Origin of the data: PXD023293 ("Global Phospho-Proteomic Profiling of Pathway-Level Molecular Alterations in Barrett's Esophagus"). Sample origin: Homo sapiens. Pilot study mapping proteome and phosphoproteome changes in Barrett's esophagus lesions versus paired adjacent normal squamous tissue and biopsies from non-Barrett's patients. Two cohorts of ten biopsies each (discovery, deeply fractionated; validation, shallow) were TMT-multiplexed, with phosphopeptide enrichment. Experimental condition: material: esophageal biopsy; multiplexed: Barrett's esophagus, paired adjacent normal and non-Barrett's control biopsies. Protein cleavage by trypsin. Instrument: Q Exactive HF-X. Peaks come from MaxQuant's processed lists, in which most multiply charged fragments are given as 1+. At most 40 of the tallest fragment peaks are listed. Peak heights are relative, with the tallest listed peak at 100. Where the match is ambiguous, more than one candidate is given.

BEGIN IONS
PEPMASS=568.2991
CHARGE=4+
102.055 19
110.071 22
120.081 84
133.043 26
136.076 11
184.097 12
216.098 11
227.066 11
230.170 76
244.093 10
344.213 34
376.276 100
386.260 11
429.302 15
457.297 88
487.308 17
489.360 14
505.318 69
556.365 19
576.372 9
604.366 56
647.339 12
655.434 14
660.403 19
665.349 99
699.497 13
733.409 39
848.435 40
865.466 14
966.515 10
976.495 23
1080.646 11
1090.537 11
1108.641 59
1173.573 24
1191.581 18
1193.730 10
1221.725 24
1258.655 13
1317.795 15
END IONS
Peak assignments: y(1) 376.276, y(3) 665.349, b(2) 457.297, imm(F) 120.081, tag ion 230.170, y(2) 505.318, b(3) 604.366, b(5) 848.435, b(4) 733.409, b(1) 344.213, imm(C(cam)) 133.043, b(8)-H2O 1173.573, b(6) 976.495, imm(E) 102.055, b(8) 1191.581, y(2)-H2O 487.308, a(2) 429.302, y(5) 865.466, y(3)-H2O 647.339, b(7) 1090.537, int NT 216.098, y(6) 966.515, int DQ 244.093, a(3) 576.372
Candidates:
#1 (+229.16)-NLFEDQNTLTSIC(+57.02)EK(+229.16)	99%
Formula: C92[13C]8H162N22[15N]2O33S; Monoisotopic mass: 2269.1666 Da; Precursor error: +0.3 ppm; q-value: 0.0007; From protein: Exportin-2 (CSE1L, P55060); Neutral mass: 2269.167 Da